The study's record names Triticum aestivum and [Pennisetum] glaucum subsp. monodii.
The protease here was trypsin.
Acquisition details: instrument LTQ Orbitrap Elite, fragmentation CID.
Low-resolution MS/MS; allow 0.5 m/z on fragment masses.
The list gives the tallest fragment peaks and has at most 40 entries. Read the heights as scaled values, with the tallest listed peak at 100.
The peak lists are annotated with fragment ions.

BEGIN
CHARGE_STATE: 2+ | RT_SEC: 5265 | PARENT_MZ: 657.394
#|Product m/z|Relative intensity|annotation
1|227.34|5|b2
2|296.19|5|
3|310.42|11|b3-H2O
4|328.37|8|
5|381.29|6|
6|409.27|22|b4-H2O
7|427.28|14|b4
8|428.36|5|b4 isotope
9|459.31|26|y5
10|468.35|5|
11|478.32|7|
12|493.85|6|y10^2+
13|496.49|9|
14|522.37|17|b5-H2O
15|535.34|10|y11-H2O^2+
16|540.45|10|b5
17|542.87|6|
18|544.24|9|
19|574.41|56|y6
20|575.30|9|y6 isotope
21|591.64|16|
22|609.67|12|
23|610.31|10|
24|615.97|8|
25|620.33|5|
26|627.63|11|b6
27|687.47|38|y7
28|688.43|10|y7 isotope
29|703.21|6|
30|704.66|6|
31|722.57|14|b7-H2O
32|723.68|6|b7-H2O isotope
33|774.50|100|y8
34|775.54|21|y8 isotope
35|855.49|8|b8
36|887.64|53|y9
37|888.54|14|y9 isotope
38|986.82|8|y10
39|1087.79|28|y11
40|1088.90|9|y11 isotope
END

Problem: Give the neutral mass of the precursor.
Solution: 1312.773 Da = 2 × (m/z − 1.00728).

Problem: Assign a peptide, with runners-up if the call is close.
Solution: LITVLSIDGGGIR
Confidence: 99%

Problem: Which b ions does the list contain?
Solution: b2, b4, b5, b6 and b8.

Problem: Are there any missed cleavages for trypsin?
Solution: None present.